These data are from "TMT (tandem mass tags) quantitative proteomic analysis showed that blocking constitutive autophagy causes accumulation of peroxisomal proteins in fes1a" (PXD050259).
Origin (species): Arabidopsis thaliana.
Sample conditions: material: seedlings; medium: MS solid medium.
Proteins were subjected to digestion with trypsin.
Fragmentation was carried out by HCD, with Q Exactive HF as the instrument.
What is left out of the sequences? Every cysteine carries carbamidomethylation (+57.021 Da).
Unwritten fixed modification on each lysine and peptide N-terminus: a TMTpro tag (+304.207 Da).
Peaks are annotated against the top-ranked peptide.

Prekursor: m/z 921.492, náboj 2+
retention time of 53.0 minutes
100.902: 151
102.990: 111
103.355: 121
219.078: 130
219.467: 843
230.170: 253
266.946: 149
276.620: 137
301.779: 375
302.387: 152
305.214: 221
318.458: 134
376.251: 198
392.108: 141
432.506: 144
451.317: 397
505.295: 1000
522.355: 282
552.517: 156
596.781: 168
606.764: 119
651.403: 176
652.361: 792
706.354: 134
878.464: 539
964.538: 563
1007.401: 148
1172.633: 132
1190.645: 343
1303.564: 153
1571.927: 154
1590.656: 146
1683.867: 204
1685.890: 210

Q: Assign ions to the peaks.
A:
451.32 y1 +K
522.36 y2 +A
651.40 y3 +E
964.54 y6 +PSE
1190.65 y8 +PE
376.25 b1 +A
505.30 b2 +E
652.36 b3 +F
878.46 b5 +PE
1172.63 y8-H2O
305.21 intact tag

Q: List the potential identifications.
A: AEFPEPSEEAK 99%

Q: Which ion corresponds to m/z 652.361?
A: The ion at m/z 652.361 is b3, corresponding to the first 3 residues (AEF), charge 1+.